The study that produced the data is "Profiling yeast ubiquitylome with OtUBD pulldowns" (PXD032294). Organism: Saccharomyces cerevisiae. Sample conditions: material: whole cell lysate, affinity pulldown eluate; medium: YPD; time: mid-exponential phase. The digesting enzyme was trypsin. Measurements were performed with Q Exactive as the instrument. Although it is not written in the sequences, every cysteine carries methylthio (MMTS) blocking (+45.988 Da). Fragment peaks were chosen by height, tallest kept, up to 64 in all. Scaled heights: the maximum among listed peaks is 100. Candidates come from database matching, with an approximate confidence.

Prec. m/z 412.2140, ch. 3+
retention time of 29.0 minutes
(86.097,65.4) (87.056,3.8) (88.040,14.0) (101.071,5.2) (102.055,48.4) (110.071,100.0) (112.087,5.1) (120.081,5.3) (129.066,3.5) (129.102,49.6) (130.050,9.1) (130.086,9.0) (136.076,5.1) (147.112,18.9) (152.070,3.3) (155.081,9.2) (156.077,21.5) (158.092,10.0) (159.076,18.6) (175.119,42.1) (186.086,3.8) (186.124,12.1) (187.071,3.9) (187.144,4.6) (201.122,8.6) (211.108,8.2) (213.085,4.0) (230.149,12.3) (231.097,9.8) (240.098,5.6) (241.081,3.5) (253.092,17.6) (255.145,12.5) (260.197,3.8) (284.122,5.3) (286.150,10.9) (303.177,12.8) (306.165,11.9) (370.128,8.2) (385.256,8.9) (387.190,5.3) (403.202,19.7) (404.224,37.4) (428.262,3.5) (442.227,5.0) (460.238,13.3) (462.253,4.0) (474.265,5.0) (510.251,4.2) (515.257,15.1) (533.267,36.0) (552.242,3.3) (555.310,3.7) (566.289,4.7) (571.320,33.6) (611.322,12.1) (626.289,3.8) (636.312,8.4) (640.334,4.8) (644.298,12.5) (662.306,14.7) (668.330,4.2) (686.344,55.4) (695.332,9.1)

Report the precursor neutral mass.
In daltons, 1233.620, from (m/z − 1.00728) × 3.

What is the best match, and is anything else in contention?
TKTELEETQR (0.99)

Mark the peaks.
imm(L/I)	86.097
imm(Q)	101.071
imm(E)	102.055
imm(R-NH3)	112.087
y1-NH3	158.092
y1	175.119
b2	230.149
y2-NH3	286.150
y2	303.177
y3	404.224
b4-H2O	442.227
b4	460.238
y4-H2O	515.257
y4	533.267
b5-H2O	555.310
y5-H2O	644.298
y5	662.306

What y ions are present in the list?
y1, y2, y3, y4 and y5.

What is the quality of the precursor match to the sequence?
Theory gives m/z 412.2140; the error is then +0.1 ppm.

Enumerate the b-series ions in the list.
b2 and b4.